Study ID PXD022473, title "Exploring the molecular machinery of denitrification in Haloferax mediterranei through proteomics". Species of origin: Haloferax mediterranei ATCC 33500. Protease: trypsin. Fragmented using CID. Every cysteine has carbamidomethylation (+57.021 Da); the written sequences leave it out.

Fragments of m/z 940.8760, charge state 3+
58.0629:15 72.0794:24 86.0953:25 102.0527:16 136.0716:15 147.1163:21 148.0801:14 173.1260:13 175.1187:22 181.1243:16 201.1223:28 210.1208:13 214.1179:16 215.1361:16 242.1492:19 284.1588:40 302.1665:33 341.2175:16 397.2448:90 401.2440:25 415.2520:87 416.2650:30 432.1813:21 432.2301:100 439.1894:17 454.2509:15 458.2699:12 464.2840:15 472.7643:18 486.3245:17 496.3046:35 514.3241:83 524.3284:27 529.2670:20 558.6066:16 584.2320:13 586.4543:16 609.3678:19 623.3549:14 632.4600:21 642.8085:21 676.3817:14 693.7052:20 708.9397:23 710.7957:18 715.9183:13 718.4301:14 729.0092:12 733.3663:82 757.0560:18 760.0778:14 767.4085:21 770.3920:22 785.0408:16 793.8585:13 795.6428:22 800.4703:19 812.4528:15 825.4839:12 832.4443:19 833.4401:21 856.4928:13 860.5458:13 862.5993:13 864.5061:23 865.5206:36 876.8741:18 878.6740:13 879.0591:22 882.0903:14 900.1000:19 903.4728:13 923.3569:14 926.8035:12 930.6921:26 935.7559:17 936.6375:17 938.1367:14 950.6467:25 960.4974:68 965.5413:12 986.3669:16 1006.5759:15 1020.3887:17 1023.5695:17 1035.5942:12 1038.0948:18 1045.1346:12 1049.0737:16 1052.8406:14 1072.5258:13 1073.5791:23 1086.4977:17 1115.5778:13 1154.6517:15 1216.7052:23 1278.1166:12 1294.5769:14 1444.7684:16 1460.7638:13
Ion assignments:
* 72.08 = Imm-V
* 86.10 = Imm-L/I
* 173.13 = a2
* 201.12 = b2
* 242.15 = int LAG
* 284.16 = b3-H2O
* 302.17 = b3
* 341.22 = int GIGL
* 397.24 = b4-H2O
* 415.25 = b4
* 432.23 = y4
* 486.32 = a5
* 496.30 = b5-H2O
* 514.32 = b5
* 623.35 = int PLPMAL
* 733.37 = y7
* 832.44 = y8
* 903.47 = y9
* 960.50 = y10
* 1049.07 = y22^2
* 1073.58 = y11
Ranking:
* SITIVPLPMALAGIGLTVLGAVPGFPMGK (confidence 90%)
Modifications: none; Molecular formula: C132H222N30O33S2; Bonds covered: 11 of 28; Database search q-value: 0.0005; Protein match: Complex I NDUFA9 subunit family protein (HFX_2262, I3R6U0); Location: 235-263; Protein's organism: Haloferax mediterranei; Neutral mass: 2819.606 Da; Order taken from the database: S1-I2, P6-L7, P8-V18, P23-F25, P26-K29